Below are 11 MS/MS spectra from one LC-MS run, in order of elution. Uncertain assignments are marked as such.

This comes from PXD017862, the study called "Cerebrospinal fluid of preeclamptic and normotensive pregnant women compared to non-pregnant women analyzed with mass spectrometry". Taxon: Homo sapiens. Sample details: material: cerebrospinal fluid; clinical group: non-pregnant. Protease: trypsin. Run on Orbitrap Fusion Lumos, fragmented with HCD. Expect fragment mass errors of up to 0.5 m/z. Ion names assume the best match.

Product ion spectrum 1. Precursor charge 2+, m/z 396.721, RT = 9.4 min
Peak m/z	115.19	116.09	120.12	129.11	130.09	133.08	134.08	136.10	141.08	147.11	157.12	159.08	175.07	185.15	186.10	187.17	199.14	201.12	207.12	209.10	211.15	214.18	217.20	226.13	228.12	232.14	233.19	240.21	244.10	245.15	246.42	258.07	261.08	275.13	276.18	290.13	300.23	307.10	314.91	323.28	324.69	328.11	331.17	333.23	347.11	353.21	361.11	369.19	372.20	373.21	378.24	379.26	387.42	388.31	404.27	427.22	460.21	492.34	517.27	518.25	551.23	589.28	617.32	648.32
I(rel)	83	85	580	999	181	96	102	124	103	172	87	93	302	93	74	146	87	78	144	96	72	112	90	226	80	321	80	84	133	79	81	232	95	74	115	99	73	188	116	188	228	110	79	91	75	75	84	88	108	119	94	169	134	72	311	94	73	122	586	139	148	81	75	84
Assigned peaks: 175.07 -> y1 +R, 232.14 -> y2 +G, 347.11 -> y3 +N(deam), 460.21 -> y4 +L, 517.27 -> y5 +G, 276.18 -> b2 +FK, 333.23 -> b3 +G, 157.12 -> y1-H2O, 214.18 -> y2-H2O, 258.07 -> b2-H2O, 518.25 -> y5 M+1
Candidates, best first:
1. FKGLN(deam)GR (high, 98%)
Calculated monoisotopic mass: 791.4290 Da

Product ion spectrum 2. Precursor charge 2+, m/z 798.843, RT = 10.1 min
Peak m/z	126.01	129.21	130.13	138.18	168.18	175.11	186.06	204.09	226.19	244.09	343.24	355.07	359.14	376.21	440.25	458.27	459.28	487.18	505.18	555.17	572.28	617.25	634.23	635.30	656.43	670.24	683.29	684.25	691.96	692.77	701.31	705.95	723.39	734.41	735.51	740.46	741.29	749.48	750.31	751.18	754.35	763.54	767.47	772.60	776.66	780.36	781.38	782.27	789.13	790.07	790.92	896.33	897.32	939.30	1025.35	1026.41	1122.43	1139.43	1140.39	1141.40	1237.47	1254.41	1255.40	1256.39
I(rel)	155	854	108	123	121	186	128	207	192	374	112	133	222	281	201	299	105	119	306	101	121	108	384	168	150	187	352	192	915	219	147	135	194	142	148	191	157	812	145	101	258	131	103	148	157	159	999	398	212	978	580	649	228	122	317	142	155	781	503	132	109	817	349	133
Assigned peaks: 175.11 -> y1 +R, 376.21 -> y3 +SN, 505.18 -> y4 +E, 634.23 -> y5 +Q(deam), 781.38 -> y6 +F, 896.33 -> y7 +D, 1025.35 -> y8 +E, 1139.43 -> y9 +N, 1254.41 -> y10 +D, 691.96 -> y11^2+ +K, 749.48 -> y12^2+ +D, 343.24 -> b3 +VDK, 458.27 -> b4 +D, 572.28 -> b5 +N, 701.31 -> b6 +E, 359.14 -> y3-NH3, 487.18 -> y4-H2O, 617.25 -> y5-NH3, 1122.43 -> y9-NH3, 440.25 -> b4-H2O, 555.17 -> b5-NH3, 683.29 -> b6-H2O, 790.07 -> precursor-H2O^2+, 459.28 -> b4 M+1, 635.30 -> y5 M+1, 782.27 -> y6 M+1, 897.32 -> y7 M+1, 1026.41 -> y8 M+1, 1140.39 -> y9 M+1, 1255.40 -> y10 M+1
Candidates, best first:
1. VDKDNEDFQ(deam)ESNR (high, 99%)
Calculated monoisotopic mass: 1595.6700 Da

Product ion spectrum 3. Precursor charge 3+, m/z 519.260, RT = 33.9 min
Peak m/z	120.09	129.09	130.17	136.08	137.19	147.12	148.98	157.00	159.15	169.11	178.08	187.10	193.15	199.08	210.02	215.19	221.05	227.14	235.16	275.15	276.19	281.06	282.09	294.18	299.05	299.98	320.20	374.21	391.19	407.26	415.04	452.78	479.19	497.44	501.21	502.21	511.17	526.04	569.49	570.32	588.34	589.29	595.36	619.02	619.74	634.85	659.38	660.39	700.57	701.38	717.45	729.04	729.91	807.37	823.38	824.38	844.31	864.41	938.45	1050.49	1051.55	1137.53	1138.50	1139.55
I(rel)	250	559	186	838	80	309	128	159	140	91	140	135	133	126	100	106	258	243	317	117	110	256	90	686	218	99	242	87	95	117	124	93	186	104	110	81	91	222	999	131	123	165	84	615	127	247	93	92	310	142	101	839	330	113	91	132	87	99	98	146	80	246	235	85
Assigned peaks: 147.12 -> y1 +K, 294.18 -> y2 +F, 479.19 -> y4 +AN, 807.37 -> y7 +GRN(deam), 497.44 -> y8^2+ +W, 1050.49 -> y9 +G, 526.04 -> y9^2+, 1137.53 -> y10 +S, 569.49 -> y10^2+, 619.02 -> y11^2+ +V, 700.57 -> y12^2+ +Y, 729.04 -> y13^2+ +G, 157.00 -> b2 +VG, 320.20 -> b3 +Y, 129.09 -> a2 or y1-H2O, 391.19 -> y3-NH3 or a4, 120.09 -> imm F, 136.08 -> imm Y, 159.15 -> imm W, 1051.55 -> y9 M+1
Candidates, best first:
1. VGYVSGWGRN(deam)ANFK (medium, 65%)
2. VGYVSGWGRNAN(deam)FK (very low, 25%)
The peaks do not settle the modification site.

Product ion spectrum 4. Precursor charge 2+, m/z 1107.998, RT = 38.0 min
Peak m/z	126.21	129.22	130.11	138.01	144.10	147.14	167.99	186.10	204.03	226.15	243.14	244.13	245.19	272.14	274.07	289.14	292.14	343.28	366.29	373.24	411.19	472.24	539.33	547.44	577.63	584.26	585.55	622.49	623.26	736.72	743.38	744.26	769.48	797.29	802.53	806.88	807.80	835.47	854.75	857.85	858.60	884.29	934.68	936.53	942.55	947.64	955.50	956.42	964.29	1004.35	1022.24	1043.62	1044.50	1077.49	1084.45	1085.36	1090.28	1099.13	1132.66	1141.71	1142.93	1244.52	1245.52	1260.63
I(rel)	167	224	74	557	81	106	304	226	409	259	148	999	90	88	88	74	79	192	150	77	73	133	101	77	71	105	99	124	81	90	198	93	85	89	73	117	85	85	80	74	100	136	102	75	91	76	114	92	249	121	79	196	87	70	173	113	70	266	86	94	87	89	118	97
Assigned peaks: 147.14 -> y1 +K, 244.13 -> y2 +P, 343.28 -> y3 +V, 472.24 -> y4 +E, 743.38 -> y7 +GTI, 858.60 -> y8 +D, 1260.63 -> y11 +Q(deam)C(cam)I, 289.14 -> b2 +KC(cam), 539.33 -> b4 +SY, 884.29 -> b7 +TED, 955.50 -> b8 +A, 1084.45 -> b9 +Q(deam), 1244.52 -> b10 +C(cam), 226.15 -> y2-H2O, 272.14 -> b2-NH3, 1099.13 -> precursor-H2O^2+, 744.26 -> y7 M+1, 1085.36 -> b9 M+1
Candidates, best first:
1. KC(cam)SYTEDAQ(deam)C(cam)IDGTIEVPK (high, 98%)
Calculated monoisotopic mass: 2213.9821 Da

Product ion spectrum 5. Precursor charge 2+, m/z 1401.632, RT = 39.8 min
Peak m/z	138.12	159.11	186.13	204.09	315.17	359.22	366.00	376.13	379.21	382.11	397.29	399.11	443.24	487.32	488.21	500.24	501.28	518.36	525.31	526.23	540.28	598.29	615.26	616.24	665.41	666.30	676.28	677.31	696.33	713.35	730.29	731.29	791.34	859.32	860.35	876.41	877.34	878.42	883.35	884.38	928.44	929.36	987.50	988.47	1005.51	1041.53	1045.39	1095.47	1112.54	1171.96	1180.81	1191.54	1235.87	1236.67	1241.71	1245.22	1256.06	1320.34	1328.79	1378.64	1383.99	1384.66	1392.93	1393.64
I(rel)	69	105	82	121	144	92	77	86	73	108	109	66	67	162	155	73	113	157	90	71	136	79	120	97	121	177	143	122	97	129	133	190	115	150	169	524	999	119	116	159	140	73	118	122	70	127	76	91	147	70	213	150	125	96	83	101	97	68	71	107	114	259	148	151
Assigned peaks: 540.28 -> y4, 677.31 -> y5 +H, 791.34 -> y6 +N, 928.44 -> y7 +H, 1041.53 -> y8 +L, 1112.54 -> y9 +A, 1241.71 -> y10 +E, 1378.64 -> y11 +H, 1045.39 -> y17^2+, 1180.81 -> y20^2+ +GNV, 315.17 -> b2 +WQ, 443.24 -> b3 +Q, 500.24 -> b4 +G, 713.35 -> b6 +NV, 860.35 -> b7 +F, 1328.79 -> b22^2+, 359.22 -> y3-H2O, 696.33 -> b6-NH3, 1095.47 -> y9-NH3 or y18^2+, 1392.93 -> precursor-H2O^2+
Candidates, best first:
1. WQQGNVFSC(cam)SVMHEALHNHYTQ(deam)K (low, 60%)
2. WQQGNVFSC(cam)SVMHEALHN(deam)HYTQK (very low, 30%)
The peaks do not settle the modification site.

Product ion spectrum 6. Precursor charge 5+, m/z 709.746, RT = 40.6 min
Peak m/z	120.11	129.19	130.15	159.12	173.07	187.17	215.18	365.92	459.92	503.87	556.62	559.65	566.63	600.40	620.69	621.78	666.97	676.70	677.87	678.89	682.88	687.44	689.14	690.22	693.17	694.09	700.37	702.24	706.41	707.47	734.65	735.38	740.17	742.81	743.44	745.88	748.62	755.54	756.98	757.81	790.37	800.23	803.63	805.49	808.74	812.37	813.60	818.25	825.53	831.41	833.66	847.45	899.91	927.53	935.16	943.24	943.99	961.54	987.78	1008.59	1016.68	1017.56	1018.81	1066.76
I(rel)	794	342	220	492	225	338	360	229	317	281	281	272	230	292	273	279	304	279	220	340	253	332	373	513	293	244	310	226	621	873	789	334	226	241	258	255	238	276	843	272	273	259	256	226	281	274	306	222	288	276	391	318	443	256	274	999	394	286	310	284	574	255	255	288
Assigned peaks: 790.37 -> y6, 927.53 -> y7 +H, 943.24 -> y16^2+, 1016.68 -> y17^2+ +F, 215.18 -> b2 +LT, 812.37 -> b21^3+, 129.19 -> y1-H2O, 187.17 -> a2, 706.41 -> precursor-H2O^5+, 120.11 -> imm F, 159.12 -> imm W
Candidates, best first:
1. LTVDKSRWQEGNVFSCSVMHEALHNHYTQK (high, 99%)
Calculated monoisotopic mass: 3543.6776 Da

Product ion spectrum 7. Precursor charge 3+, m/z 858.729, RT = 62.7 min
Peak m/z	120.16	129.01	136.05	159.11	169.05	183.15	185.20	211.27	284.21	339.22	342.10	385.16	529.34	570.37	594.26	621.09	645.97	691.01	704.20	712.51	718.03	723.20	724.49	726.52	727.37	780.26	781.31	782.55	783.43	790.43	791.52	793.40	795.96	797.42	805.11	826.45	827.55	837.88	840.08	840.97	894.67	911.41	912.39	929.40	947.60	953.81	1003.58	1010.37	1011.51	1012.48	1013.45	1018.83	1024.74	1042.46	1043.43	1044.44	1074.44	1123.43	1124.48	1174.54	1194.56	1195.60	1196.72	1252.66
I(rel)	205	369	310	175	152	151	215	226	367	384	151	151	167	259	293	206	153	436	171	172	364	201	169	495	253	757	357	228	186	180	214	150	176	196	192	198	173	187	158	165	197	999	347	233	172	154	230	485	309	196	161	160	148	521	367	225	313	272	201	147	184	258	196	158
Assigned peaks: no ion series assigned
Candidates, best first: no confident match

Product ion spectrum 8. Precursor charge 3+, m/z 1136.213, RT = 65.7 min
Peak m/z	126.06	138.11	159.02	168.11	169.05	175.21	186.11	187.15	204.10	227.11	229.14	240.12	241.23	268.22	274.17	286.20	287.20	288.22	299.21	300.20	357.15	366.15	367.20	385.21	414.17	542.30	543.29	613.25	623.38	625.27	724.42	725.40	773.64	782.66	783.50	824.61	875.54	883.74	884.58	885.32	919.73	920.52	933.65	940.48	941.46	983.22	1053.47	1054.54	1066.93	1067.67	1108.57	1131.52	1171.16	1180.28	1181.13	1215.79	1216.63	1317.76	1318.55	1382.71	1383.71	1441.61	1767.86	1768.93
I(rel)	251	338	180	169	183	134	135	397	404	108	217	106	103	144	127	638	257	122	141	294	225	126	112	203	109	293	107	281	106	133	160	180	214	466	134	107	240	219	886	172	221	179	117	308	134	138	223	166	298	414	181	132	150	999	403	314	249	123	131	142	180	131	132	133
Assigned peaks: 175.21 -> y1 +R, 274.17 -> y2 +V, 542.30 -> y5 +PGN, 613.25 -> y6 +A, 940.48 -> y9 +PMV, 1053.47 -> y10 +L, 1441.61 -> y14, 883.74 -> y17^2+ +MGH, 933.65 -> y18^2+ +V, 983.22 -> y19^2+ +V, 1066.93 -> y21^2+ +PA, 1131.52 -> y22^2+ +E, 1180.28 -> y23^2+ +P, 1215.79 -> y24^2+ +A, 1317.76 -> y26^2+ +GF, 229.14 -> b2 +VQ(deam), 300.20 -> b3 +A, 1171.16 -> y23-H2O^2+, 625.27 -> b6-NH3, 385.21 -> a4, 543.29 -> y5 M+1, 941.46 -> y9 M+1, 1054.54 -> y10 M+1
Candidates, best first:
1. VQ(deam)ALNDMGFAPEPAVVMGHSGEDLPMVAPGNVR (fairly high, 95%)
Calculated monoisotopic mass: 3405.6156 Da

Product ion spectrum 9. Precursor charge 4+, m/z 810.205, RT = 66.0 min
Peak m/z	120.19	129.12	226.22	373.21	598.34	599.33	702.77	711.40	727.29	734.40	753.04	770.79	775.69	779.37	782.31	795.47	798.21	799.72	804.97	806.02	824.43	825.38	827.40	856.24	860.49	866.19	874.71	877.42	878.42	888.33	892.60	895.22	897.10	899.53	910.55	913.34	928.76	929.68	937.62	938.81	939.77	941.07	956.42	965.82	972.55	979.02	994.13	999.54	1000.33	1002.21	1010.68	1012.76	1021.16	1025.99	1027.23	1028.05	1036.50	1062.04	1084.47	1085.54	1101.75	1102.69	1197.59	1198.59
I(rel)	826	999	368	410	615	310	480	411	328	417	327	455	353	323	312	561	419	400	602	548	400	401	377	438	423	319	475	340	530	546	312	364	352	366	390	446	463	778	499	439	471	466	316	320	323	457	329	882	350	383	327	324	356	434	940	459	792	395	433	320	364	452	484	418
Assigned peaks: 373.21 -> y3 +PEK, 598.34 -> y5 +PK, 711.40 -> y6 +L, 824.43 -> y7 +I, 937.62 -> y8 +L, 972.55 -> y17^2+, 1021.16 -> y18^2+ +P, 1084.47 -> b10, 1197.59 -> b11 +L, 1101.75 -> b20^2+, 129.12 -> a1 or y1-H2O, 1036.50 -> y9 or b19^2+, 120.19 -> imm F, 599.33 -> y5 M+1, 1085.54 -> b10 M+1, 1198.59 -> b11 M+1
Candidates, best first:
1. RVAEGTQ(deam)VLELPFKGDDITMVLILPKPEK (medium, 80%)
2. RVAEGTQVLELPFKGDDITMVLILPKPEK picked at isotope +1 (very low, 5%)

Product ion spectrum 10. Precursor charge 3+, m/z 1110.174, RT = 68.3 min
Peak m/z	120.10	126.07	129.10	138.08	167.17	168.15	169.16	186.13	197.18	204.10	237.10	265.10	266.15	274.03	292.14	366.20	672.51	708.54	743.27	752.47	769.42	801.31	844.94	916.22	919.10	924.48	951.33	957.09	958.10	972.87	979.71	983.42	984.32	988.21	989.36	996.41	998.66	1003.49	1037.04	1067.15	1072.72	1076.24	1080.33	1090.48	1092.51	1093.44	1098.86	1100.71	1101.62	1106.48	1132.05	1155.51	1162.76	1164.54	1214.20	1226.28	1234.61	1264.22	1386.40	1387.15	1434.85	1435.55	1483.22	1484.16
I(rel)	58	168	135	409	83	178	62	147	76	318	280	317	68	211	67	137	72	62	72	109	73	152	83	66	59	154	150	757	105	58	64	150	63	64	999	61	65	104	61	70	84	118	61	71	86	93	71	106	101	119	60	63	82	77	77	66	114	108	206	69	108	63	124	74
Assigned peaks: 1003.49 -> y8, 1234.61 -> y10 +CQ, 844.94 -> y14^2+, 1098.86 -> y18^2+, 1264.22 -> y21^2+ +SQD, 1386.40 -> y23^2+ +PF, 1434.85 -> y24^2+ +P, 957.09 -> y24^3+, 1483.22 -> y25^2+ +P, 989.36 -> y25^3+, 265.10 -> b2 +TY, 237.10 -> a2, 120.10 -> imm F
Candidates, best first:
1. TYVPPPFSQDLFTFHADMCQSQNEELQR (fairly high, 90%)
Calculated monoisotopic mass: 3327.4965 Da

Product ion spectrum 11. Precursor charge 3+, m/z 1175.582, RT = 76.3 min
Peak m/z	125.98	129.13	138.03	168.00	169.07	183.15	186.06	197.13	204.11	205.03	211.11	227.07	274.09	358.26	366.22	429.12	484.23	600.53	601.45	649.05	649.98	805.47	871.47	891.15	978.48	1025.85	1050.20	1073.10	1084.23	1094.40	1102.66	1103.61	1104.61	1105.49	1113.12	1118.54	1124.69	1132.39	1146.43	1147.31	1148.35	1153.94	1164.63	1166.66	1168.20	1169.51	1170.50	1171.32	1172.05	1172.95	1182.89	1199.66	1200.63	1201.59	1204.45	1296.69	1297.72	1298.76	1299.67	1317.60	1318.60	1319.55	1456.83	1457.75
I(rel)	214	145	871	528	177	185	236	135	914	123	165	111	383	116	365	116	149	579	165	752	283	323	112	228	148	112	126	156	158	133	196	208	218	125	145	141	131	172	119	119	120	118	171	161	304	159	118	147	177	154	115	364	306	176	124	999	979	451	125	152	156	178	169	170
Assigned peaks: 805.47 -> y7, 1102.66 -> y10 +PSI, 1199.66 -> y11 +P, 600.53 -> y11^2+, 1296.69 -> y12 +P, 649.05 -> y12^2+, 1456.83 -> y13 +C(cam), 1204.45 -> b10, 1317.60 -> b11 +L, 1169.51 -> precursor-H2O^3+, 1200.63 -> y11 M+1, 1297.72 -> y12 M+1, 1318.60 -> b11 M+1, 1457.75 -> y13 M+1
Candidates, best first:
1. C(cam)TEEGKWSPELPVC(cam)APIIC(cam)PPPSIPTFATLR picked at isotope +1 (very low, 30%)